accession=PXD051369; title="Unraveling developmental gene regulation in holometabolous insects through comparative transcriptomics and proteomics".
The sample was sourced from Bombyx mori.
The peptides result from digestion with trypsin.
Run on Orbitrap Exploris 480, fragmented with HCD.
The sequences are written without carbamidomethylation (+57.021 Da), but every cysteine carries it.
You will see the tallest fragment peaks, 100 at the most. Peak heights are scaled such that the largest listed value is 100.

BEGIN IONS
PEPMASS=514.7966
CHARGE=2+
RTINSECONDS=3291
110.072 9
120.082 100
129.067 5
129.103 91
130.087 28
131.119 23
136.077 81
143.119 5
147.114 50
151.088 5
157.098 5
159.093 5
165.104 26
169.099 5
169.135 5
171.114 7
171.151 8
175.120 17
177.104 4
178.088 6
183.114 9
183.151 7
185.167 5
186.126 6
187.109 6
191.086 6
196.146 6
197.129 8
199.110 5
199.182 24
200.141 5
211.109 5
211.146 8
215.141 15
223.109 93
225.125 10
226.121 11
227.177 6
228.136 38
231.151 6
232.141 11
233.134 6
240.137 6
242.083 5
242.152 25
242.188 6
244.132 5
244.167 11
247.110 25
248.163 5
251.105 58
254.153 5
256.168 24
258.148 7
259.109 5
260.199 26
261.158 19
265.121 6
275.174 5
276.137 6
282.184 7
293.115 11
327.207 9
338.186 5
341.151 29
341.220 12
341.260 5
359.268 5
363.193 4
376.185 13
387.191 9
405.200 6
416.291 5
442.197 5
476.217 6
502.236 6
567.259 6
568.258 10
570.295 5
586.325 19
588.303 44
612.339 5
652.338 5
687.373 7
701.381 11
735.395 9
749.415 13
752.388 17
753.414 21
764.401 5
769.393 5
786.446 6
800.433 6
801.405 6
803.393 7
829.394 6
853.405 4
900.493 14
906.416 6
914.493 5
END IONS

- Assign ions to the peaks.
  147.114: y1, 260.199: y2, 359.268: y3, 753.414: y7, 900.493: y8, 769.393: b7, 129.103: y1-H2O, 130.087: y1-NH3, 242.188: y2-H2O, 215.141: y4-NH3^2, 226.121: int(GSV-H2O), 244.132: int(GSV), 120.082: imm F, 136.077: imm Y

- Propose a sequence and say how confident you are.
  KFSYGSVLK
Probability correct: 99%

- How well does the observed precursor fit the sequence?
  Calculated m/z 514.7924 implies an error of +8.2 ppm.